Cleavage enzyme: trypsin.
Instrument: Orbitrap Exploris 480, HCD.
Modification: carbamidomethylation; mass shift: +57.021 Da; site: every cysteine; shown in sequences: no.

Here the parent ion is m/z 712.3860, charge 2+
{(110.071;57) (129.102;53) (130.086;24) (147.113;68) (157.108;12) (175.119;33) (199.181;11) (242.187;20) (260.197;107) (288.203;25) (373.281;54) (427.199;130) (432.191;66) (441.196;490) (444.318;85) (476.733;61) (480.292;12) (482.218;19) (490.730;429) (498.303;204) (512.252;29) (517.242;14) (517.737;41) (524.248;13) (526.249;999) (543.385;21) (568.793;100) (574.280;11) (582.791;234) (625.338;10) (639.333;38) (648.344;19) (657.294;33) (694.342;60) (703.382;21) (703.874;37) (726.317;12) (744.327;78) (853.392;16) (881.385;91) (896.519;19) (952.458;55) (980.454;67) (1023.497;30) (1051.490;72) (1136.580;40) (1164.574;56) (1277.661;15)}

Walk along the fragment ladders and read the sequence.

Precursor m/z 712.3860, charge 2+, neutral mass 1422.757 Da.

Take water plus a proton (19.018) as the start and read the y series from the C-terminus:
y1 147.113: +128.095 = K
y2 260.197: +113.084 = L/I
y3 373.281: +113.084 = L/I
y4 444.318: +71.037 = A
y5 543.385: +99.067 = V
y? 896.519: +353.134 = a gap of unknown composition
From the last y ion up to MH+: 527.25 = a gap of unknown composition

Series: b; read from: N-terminus; start: a proton (1.007):
b? 657.294: +656.287 = a gap of unknown composition
b? 744.327: +87.033 = S
b? 881.385: +137.058 = H
b? 980.454: +99.069 = V
b? 1051.490: +71.036 = A
b? 1164.574: +113.084 = L/I
b? 1277.661: +113.087 = L/I
Beyond the last b ion, up to the whole peptide (MH+, less water): 128.09 = K

Across the two ladders, b 657.294 to the complement of y 896.519: 129.04 = E

Putting the steps together: [527.25]ESHVALLK. This is not a full sequence. Read L as L or I.

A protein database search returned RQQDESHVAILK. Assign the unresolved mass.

527.25 = RQQD (calculated 527.245)
The whole peptide comes to 1422.758 Da, against 1422.757 measured.

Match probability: 99%
Fragment assignments:
110.071 immonium H
129.102 y(1)-18
130.086 y(1)-17
147.113 y(1)
242.187 y(2)-18
260.197 y(2)
373.281 y(3)
432.191 b(7)-18^2
441.196 b(7)^2
444.318 y(4)
482.218 b(8)-17^2
490.730 b(8)^2
517.242 b(9)-18^2
517.737 b(9)-17^2
526.249 b(9)^2
543.385 y(5)
574.280 b(10)-17^2
582.791 b(10)^2
639.333 b(11)^2
657.294 b(5)
703.382 parent-18^2
703.874 parent-17^2
726.317 b(6)-18
744.327 b(6)
853.392 a(7)
881.385 b(7)
896.519 y(8)
952.458 a(8)
980.454 b(8)
1023.497 a(9)
1051.490 b(9)
1136.580 a(10)
1164.574 b(10)
1277.661 b(11)